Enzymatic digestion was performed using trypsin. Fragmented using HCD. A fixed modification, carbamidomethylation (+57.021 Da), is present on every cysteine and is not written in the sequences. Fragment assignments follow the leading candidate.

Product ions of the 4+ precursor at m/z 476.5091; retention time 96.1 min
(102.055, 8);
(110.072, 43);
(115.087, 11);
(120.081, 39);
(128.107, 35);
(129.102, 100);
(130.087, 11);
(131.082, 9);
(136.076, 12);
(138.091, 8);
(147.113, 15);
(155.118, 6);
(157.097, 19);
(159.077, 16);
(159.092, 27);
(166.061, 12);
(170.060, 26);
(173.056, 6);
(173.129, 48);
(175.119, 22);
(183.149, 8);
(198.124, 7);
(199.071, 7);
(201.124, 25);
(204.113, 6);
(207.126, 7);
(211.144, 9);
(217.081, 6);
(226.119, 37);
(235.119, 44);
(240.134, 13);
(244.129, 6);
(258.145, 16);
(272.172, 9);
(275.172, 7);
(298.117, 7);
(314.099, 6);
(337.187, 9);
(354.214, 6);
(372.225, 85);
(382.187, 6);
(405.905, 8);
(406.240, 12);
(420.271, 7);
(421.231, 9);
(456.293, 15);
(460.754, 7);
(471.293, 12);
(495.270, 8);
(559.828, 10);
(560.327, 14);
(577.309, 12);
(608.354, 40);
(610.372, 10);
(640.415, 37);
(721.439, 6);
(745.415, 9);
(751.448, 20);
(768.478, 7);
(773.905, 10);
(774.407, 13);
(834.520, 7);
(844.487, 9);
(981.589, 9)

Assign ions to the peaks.
129.102 = y1-H2O | 372.225 = y3 | 173.129 = a2 | 110.072 = H immonium | 608.354 = y5 | 120.081 = F immonium | 201.124 = b2 | 258.145 = b3 | 147.113 = y1 | 774.407 = y13++ iso1 | 240.134 = b3-H2O | 406.240 = y10+++ iso1 | 471.293 = y4 | 130.087 = y1-NH3 | 773.905 = y13++ | 559.828 = y9++ | 745.415 = int. PHFIIH | 981.589 = y8 | 138.091 = y2++ | 405.905 = y10+++ | 495.270 = int. PHFI | 275.172 = y2 | 834.520 = y7 | 721.439 = y6 | 354.214 = y3-H2O | 382.187 = int. PHF

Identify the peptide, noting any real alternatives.
- VTGVDTDPHFIIHVPQK (confidence 99%)

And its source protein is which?
Inter-alpha-trypsin inhibitor heavy chain H1 (ITIH1, P19827), residues 666 to 682.

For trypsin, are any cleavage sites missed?
Count: 0.